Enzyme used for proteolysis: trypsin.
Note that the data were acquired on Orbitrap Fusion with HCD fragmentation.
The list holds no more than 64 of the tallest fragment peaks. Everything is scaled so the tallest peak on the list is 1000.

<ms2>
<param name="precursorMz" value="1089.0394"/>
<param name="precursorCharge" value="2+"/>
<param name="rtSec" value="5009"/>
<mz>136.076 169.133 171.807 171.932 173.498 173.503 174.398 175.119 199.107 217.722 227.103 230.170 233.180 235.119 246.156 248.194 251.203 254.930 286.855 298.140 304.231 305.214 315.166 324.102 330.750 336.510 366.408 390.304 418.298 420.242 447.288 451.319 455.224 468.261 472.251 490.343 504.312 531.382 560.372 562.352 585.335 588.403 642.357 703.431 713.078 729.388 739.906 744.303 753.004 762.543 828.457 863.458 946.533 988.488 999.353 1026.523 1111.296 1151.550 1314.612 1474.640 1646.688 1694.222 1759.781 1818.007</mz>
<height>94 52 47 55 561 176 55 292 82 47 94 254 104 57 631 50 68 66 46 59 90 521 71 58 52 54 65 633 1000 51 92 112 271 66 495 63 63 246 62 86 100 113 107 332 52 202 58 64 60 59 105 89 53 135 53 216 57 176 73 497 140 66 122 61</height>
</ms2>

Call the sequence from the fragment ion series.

Precursor (2+) at m/z 1089.0394: neutral mass 2176.064 Da.

y ions: C-terminus first, starting mass water plus a proton (19.018):
y1 175.119: +156.101 = R
y2 246.156: +71.037 = A
y4 472.251: +226.095 = tentatively E + P, order unknown
y5 585.335: +113.084 = L/I
y6 642.357: +57.022 = G
y7 729.388: +87.031 = S
y8 828.457: +99.069 = V
y9 988.488: +160.031 = C(+57.02)
y10 1151.550: +163.062 = Y
y11 1314.612: +163.062 = Y
y12 1474.640: +160.028 = C(+57.02)
y14 1646.688: +172.048 = tentatively D + G, order unknown
y15 1759.781: +113.093 = L/I
The last y ion falls 417.29 short of MH+, which corresponds to L/I with the terminal +304.21

b ladder as read from the N-terminus, with a proton (1.007) as the base:
b1 418.298: +417.291 = L/I with the terminal +304.21
b2 531.382: +113.084 = L/I
b3 588.403: +57.021 = G
b4 703.431: +115.028 = D
b5 863.458: +160.027 = C(+57.02)
b6 1026.523: +163.065 = Y

Putting the steps together: (tmtpro)-LLGDC(cam)YYC(cam)VSGL[226.095]AR. This is not a full sequence. Each L may be isoleucine.

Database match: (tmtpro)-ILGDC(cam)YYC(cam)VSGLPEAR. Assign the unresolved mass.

PE weighs 226.095, for the gap of 226.095.
Total: 2176.062 Da calculated, 2176.064 Da from the precursor.

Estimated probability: 99%
Peak annotations:
175.119	y1
246.156	y2
472.251	y4
585.335	y5
642.357	y6
729.388	y7
828.457	y8
988.488	y9
1151.550	y10
1314.612	y11
1474.640	y12
1646.688	y14
1759.781	y15
418.298	b1
531.382	b2
588.403	b3
703.431	b4
863.458	b5
1026.523	b6
455.224	y4-NH3
390.304	a1
199.107	int(PE-CO)
227.103	int(PE)
298.140	int(PEA)
324.102	int(C(cam)Y)
136.076	Y immonium
305.214	tag ion